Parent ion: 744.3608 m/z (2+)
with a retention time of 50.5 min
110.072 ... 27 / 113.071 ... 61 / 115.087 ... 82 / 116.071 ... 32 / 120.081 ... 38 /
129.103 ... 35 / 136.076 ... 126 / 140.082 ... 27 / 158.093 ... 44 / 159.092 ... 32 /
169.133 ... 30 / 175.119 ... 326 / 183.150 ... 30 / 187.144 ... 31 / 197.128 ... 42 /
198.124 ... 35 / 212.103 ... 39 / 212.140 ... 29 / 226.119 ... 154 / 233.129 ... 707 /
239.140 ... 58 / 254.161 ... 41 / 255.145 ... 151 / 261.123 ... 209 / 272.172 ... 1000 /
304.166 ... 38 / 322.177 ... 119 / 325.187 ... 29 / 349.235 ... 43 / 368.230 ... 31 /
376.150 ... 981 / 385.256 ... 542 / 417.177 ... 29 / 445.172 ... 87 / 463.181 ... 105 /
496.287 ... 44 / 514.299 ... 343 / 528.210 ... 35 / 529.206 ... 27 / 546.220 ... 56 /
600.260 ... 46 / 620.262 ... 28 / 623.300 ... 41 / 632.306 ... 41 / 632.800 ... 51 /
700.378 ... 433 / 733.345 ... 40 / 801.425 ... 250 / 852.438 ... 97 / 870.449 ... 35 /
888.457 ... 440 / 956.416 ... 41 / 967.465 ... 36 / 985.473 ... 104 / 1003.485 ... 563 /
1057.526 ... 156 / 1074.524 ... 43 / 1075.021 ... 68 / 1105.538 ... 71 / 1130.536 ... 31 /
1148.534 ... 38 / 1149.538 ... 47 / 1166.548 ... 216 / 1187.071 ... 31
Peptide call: [-17.0265]-QLPYDSTWELPR
Probability: 99%
Formula: C69H98N16O21 | Bonds covered: 10 of 11 | Protein: Platelet-derived growth factor receptor beta (PDGFRB, P09619) | Position in protein: 586-597 | Species: Homo sapiens | Neutral mass: 1486.707 Da | Order not shown by the fragments: Q1-L2
Assigned peaks:
110.072 ... 27 <?> / 113.071 ... 61 <?> / 115.087 ... 82 <?> / 116.071 ... 32 <?> / 120.081 ... 38 <?> /
129.103 ... 35 <?> / 136.076 ... 126 <immonium Y> / 140.082 ... 27 <?> / 158.093 ... 44 <y1-NH3> / 159.092 ... 32 <immonium W> /
169.133 ... 30 <?> / 175.119 ... 326 <y1> / 183.150 ... 30 <?> / 187.144 ... 31 <?> / 197.128 ... 42 <a2> /
198.124 ... 35 <?> / 212.103 ... 39 <?> / 212.140 ... 29 <?> / 226.119 ... 154 <?> / 233.129 ... 707 <PY-CO internal> /
239.140 ... 58 <?> / 254.161 ... 41 <y2-H2O> / 255.145 ... 151 <y2-NH3> / 261.123 ... 209 <PY internal> / 272.172 ... 1000 <y2> /
304.166 ... 38 <b3-H2O> / 322.177 ... 119 <b3> / 325.187 ... 29 <?> / 349.235 ... 43 <?> / 368.230 ... 31 <y3-NH3> /
376.150 ... 981 <PYD internal> / 385.256 ... 542 <y3> / 417.177 ... 29 <TWE internal> / 445.172 ... 87 <?> / 463.181 ... 105 <PYDS internal> /
496.287 ... 44 <y4-H2O> / 514.299 ... 343 <y4> / 528.210 ... 35 <?> / 529.206 ... 27 <?> / 546.220 ... 56 <?> /
600.260 ... 46 <?> / 620.262 ... 28 <?> / 623.300 ... 41 <y10-H2O++> / 632.306 ... 41 <y10++> / 632.800 ... 51 <?> /
700.378 ... 433 <y5> / 733.345 ... 40 <?> / 801.425 ... 250 <y6> / 852.438 ... 97 <?> / 870.449 ... 35 <y7-H2O> /
888.457 ... 440 <y7> / 956.416 ... 41 <b8-H2O> / 967.465 ... 36 <?> / 985.473 ... 104 <y8-H2O> / 1003.485 ... 563 <y8> /
1057.526 ... 156 <?> / 1074.524 ... 43 <?> / 1075.021 ... 68 <?> / 1105.538 ... 71 <?> / 1130.536 ... 31 <?> /
1148.534 ... 38 <y9-H2O> / 1149.538 ... 47 <y9-H2O isotope> / 1166.548 ... 216 <y9> / 1187.071 ... 31 <?>

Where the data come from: Organism of origin: Homo sapiens. Fragment ions were generated by HCD.